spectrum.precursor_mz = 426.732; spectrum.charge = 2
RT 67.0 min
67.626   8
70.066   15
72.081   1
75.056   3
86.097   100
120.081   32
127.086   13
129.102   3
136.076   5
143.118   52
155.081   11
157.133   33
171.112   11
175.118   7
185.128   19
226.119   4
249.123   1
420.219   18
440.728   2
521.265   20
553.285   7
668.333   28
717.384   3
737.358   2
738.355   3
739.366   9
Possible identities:
- LAFTGSTR (prob. 0.99)
Modifications: none
Elemental formula: C37H61N11O12
Calculated mass: 851.4501 Da
Matched intensity: 65%
Bond coverage: 5 of 7
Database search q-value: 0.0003
Neutral mass: 851.449 Da
Order taken from the database: G5-T7
Matched peaks:
- 175.12: y1+
- 420.22: y4+
- 521.27: y5+
- 668.33: y6+
- 739.37: y7+
- 185.13: b2+
- 157.13: a2+
- 249.12: FT internal
- 86.10: imm. L/I
- 120.08: imm. F

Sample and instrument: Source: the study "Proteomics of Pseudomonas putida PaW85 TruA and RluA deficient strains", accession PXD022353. Biological source: Pseudomonas putida KT2440. Sample conditions: strain: PaW85 (KT2440 isogenic); material: whole cells; genotype: rluA deletion; medium: M9 glucose + casamino acids; time: mid-log phase. For digestion, trypsin was used. Acquisition instrument: LTQ Orbitrap XL.